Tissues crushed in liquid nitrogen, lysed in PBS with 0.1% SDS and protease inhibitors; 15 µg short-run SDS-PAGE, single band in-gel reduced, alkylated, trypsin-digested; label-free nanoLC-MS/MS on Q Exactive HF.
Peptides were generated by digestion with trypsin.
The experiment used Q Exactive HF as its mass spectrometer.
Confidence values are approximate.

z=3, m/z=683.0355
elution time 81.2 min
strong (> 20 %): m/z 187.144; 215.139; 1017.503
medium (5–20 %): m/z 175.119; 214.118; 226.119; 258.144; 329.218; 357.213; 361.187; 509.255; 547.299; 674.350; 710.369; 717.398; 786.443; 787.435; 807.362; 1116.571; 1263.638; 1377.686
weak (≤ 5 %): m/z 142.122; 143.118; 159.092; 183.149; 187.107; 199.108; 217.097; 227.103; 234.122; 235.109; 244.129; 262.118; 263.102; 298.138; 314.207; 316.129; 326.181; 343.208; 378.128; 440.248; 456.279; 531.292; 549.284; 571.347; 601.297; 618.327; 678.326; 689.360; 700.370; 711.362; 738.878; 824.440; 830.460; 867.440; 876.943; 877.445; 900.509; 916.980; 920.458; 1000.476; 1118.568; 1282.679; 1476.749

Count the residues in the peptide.
A total of 18 residues.

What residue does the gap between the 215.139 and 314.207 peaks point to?
The gap amounts to 99.068; the matching residue is valine (V) at residue mass 99.068.

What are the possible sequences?
TIVSGLVNFVPIEEMKDR (prob. 0.99)

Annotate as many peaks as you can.
1017.503: y8
187.144: a2
215.139: b2
1116.571: y9
1377.686: y11
361.187: VNF internal
509.255: y8(2+)
1263.638: y10
258.144: SGL internal
175.119: y1
357.213: IVSG internal
807.362: y6
214.118: VN internal
262.118: NF internal
867.440: y15(2+)
1476.749: y12
314.207: b3
549.284: y4
244.129: KD internal
916.980: y16(2+)
1000.476: y8-NH3
234.122: NF-CO internal
187.107: VS internal
678.326: y5
738.878: y12(2+)
920.458: y7
571.347: b6
440.248: b5-H2O

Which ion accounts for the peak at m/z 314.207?
m/z 314.207 represents b3, namely the first 3 residues (TIV), charge 1+.

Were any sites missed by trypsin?
Yes; the enzyme missed 1, after K16.